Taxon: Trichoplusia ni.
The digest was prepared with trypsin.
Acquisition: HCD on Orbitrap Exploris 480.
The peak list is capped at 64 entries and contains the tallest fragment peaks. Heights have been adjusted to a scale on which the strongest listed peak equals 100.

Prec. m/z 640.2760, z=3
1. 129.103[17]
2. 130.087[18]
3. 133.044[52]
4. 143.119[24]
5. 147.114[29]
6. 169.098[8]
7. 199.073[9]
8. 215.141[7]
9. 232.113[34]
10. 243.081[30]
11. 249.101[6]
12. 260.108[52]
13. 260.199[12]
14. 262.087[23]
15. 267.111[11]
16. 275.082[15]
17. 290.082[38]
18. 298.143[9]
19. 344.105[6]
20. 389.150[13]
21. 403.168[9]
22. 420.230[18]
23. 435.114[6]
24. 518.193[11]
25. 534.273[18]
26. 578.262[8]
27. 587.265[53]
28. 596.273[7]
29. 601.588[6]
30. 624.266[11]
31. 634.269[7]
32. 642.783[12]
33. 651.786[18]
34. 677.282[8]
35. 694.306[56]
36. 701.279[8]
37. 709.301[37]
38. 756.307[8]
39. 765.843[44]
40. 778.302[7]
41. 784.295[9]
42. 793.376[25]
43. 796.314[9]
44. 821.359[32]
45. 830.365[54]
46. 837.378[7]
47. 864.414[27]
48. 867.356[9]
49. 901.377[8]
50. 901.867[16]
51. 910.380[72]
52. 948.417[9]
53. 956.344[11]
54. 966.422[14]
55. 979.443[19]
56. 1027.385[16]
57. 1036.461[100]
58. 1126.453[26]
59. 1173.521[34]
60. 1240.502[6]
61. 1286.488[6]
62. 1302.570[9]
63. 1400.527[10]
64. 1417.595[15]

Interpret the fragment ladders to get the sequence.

Neutral precursor mass: 1917.806 Da, from m/z 640.2760 at charge 3+.

From a start of water plus a proton (19.018), the y ions read from the C-terminal end:
y1 147.114: +128.096 = K
y2 260.199: +113.085 = L/I
y3 420.230: +160.031 = C(+57.02)
y4 534.273: +114.043 = N
y5 694.306: +160.033 = C(+57.02)
y6 793.376: +99.070 = V
y7 864.414: +71.038 = A
y8 979.443: +115.029 = D
y9 1036.461: +57.018 = G
y10 1173.521: +137.060 = H
y11 1302.570: +129.049 = E
y12 1417.595: +115.025 = D
From the final y ion to the full peptide (MH+): 501.22 = a stretch of undetermined residues

For the b series, read from the N-terminus and start from a proton (1.007):
b2 260.108: +259.101 = a gap that fits C(+57.02) + V, or M + Q (order open)
b3 389.150: +129.042 = E
b(n) 1126.453: +737.303 = a stretch of undetermined residues

Joining the ladders at b 389.150 and y 1417.595: 113.08 = L/I

That gives [gap 259.101]ELDEHGDAVC[+57.0215]NC[+57.0215]LK; these steps do not settle the rest. L is written for L/I.

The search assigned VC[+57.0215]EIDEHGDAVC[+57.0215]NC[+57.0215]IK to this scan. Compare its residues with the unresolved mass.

259.101 Da is VC[+57.0215], whose residues add up to 259.099.
Calculated mass 1917.802 Da; observed 1917.806 Da.

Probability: 99%
Ion assignments: 129.103 -> y1-H2O+, 130.087 -> y1-NH3+, 133.044 -> imm C(cam), 147.114 -> y1+, 232.113 -> a2+, 249.101 -> int(EH-H2O), 260.108 -> b2+, 260.199 -> y2+, 262.087 -> int(C[+57.0215]E-CO), 267.111 -> int(EH), 275.082 -> int(C[+57.0215]N), 290.082 -> int(C[+57.0215]E), 389.150 -> b3+, 403.168 -> int(C[+57.0215]EI), 420.230 -> y3+, 435.114 -> int(C[+57.0215]NC[+57.0215]), 518.193 -> int(C[+57.0215]EID), 534.273 -> y4+, 578.262 -> y10-H2O++, 587.265 -> y10++, 634.269 -> precursor-H2O+++, 642.783 -> y11-H2O++, 651.786 -> y11++, 677.282 -> y5-NH3+, 694.306 -> y5+, 709.301 -> y12++, 765.843 -> y13++, 793.376 -> y6+, 821.359 -> y14-H2O++, 830.365 -> y14++, 864.414 -> y7+, 901.377 -> y15-H2O++, 901.867 -> y15-NH3++, 910.380 -> y15++, 979.443 -> y8+, 1036.461 -> y9+, 1126.453 -> b10+, 1173.521 -> y10+, 1302.570 -> y11+, 1417.595 -> y12+